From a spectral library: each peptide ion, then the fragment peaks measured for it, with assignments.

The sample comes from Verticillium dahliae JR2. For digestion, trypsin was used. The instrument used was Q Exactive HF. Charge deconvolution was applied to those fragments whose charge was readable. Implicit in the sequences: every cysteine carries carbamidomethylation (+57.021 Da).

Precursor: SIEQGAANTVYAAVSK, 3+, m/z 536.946
119.050[5] / 120.081[63]
129.102[36] y1-H2O / 130.087[21] y1-NH3
136.076[36] Y immonium / 143.119[12]
147.077[5] / 147.113[28] y1
159.092[9] / 169.097[6]
173.129[100] a2 / 175.119[24]
200.139[5] / 201.124[34] b2
228.135[5] / 234.145[28] y2
235.107[11] int YA / 239.115[7]
240.099[21] / 249.124[9]
256.129[5] / 277.121[8]
297.124[5] / 299.063[7]
300.063[9] / 306.144[18] int YAA
333.214[10] y3 / 340.161[6]
368.156[7] / 377.219[6]
404.251[10] y4 / 405.216[5] int VYAA
416.035[6] / 422.175[5]
434.238[6] / 475.289[8] y5
502.302[6] / 558.335[9]
638.351[65] y6 / 650.307[9]
661.815[10] / 687.380[22]
702.020[5] / 721.350[7]
737.412[11] / 737.567[5]
753.632[5] / 760.388[10]
800.463[25] / 873.464[21]
907.431[8] / 1238.989[5]
Confidence in the match: high

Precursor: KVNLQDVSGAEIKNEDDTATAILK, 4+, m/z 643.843
183.150[11] / 185.128[3] int AI
187.108[8] int VS / 201.087[3] int AE
211.144[6] b2-NH3 / 214.119[2] int VN
215.140[6] / 216.098[8] int SGA
222.966[3] / 226.119[5]
228.135[3] int NL / 237.123[10]
242.186[8] y2-H2O / 244.092[3] int QD
258.108[8] int GAE / 260.197[19] y2
286.176[3] int TAI / 290.145[3]
325.188[3] b3-NH3 / 342.214[8] b3
345.140[11] int SGAE / 373.280[7] y3
427.302[2] a4 / 428.285[8]
444.316[7] y4 / 454.191[3]
455.297[12] b4 / 458.223[2]
471.218[3] int NLQD / 472.324[7]
545.367[23] y5 / 566.330[3] b5-NH3
583.355[11] b5 / 616.404[21] y6
681.352[9] b6-NH3 / 698.383[100] b6
715.332[3] / 717.450[9] y7
771.901[6] y14-H2O++ / 797.453[18] b7
832.476[12] y8 / 834.336[13]
850.400[3] / 884.483[4] b8
888.459[18] y17++ / 898.516[3]
912.568[6] / 928.438[3]
941.502[9] b9 / 947.484[9]
972.444[3] / 995.501[3] y19++
1004.468[7] / 1044.472[16]
1059.469[3] / 1076.551[3] y10
1172.568[3] y11-H2O / 1190.583[28] y11
1286.612[26] / 1318.676[18] y12
1355.016[3] / 1431.761[11] y13
1688.862[19] y16 / 1776.895[27]
Confidence in the match: high

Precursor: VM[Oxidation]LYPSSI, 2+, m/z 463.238
69.071[4] / 70.066[45] P immonium
72.081[28] V immonium / 84.081[6]
86.097[100] L/I immonium / 104.370[2]
119.140[3] / 120.081[18]
129.103[6] / 132.102[60] y1
136.076[12] Y immonium / 143.118[4]
147.113[4] / 155.118[6]
157.098[3] int PS-CO / 166.087[34]
167.081[5] int PS-H2O / 173.128[30]
185.093[4] int PS / 201.123[25] y2-H2O
219.134[37] y2 / 222.404[5]
230.084[14] / 247.111[77] b2
261.126[14] int M[Oxidation]L / 270.144[4]
359.027[5] / 360.029[29]
360.195[86] b3 / 370.252[3]
372.356[3] / 403.218[6] y4
424.188[15] int M[Oxidation]LY / 430.088[6]
454.227[3] / 457.251[4]
495.266[26] a4 / 523.261[22] b4
Confidence in the match: high

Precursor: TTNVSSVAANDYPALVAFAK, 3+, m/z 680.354
141.102[4] int PA-CO / 147.113[4] y1
169.098[12] int PA / 171.775[3]
175.121[4] / 185.092[3] b2-H2O
186.087[4] int AN / 186.124[5] int NV-CO
197.128[3] / 201.123[5] y2-NH3
214.120[3] int NV / 216.099[5] int TN
218.151[6] y2 / 230.077[6] int ND
258.145[4] int SVA / 282.182[6] int PAL
299.135[3] b3-H2O / 301.115[10] int AND
301.150[3] int NVS / 305.116[6]
317.146[10] b3 / 365.219[6] y3
371.194[4] / 372.149[3] int AAND
381.250[6] int PALV / 388.219[3] a4
398.205[3] b4-H2O / 408.751[9] y8++
416.214[6] b4 / 421.207[3]
436.257[16] y4 / 452.285[6] int PALVA
469.242[3] / 535.321[11] y5
564.300[3] / 642.396[3]
648.420[8] y6 / 671.334[5] b7-H2O
719.445[16] y7 / 737.409[6]
742.373[4] b8-H2O / 793.409[5]
816.499[100] y8 / 889.480[8]
979.559[5] y9 / 1003.557[4]
1094.573[6] y10
Confidence in the match: high